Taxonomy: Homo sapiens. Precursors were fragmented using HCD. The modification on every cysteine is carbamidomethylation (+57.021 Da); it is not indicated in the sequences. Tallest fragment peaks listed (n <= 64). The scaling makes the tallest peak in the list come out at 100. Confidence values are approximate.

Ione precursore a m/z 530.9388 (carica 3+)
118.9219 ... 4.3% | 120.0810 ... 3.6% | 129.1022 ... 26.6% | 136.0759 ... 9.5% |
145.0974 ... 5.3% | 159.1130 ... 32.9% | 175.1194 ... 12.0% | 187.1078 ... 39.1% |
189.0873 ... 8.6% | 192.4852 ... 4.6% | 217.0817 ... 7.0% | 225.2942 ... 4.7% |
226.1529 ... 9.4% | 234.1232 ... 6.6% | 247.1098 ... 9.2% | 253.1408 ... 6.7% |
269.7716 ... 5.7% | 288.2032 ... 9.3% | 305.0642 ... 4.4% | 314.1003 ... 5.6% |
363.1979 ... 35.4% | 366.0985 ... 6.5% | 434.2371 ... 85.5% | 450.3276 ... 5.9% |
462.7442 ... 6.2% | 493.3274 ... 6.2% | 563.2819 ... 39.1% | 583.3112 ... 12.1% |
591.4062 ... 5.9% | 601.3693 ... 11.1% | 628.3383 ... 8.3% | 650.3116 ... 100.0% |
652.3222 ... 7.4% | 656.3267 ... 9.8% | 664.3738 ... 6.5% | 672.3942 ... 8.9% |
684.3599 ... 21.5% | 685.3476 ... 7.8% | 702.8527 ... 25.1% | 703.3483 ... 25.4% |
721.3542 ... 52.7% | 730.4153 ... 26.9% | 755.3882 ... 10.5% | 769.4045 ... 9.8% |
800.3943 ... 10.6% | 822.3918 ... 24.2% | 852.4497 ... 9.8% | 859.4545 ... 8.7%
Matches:
1) VSPKDELTASEASTR: 99%
Bond coverage: 9 of 14
From protein: Heat shock transcription factor, Y-linked (HSFY1, Q96LI6)
Protein positions: 11-25
Taxon: Homo sapiens
Observed mass: 1589.795 Da
Peak labels:
y(1): 175.1194
y(3): 363.1979
y(4): 434.2371
y(5): 563.2819
y(6): 650.3116
y(7): 721.3542
y(8): 822.3918
y(13)^2: 702.8527
b(2): 187.1078
b(6): 656.3267
b(7): 769.4045
b(8)-H2O: 852.4497
a(2): 159.1130
ST internal: 189.0873
SE internal: 217.0817
PKDEL internal: 583.3112
PKDELT internal: 684.3599
y(13)^2 isotope: 703.3483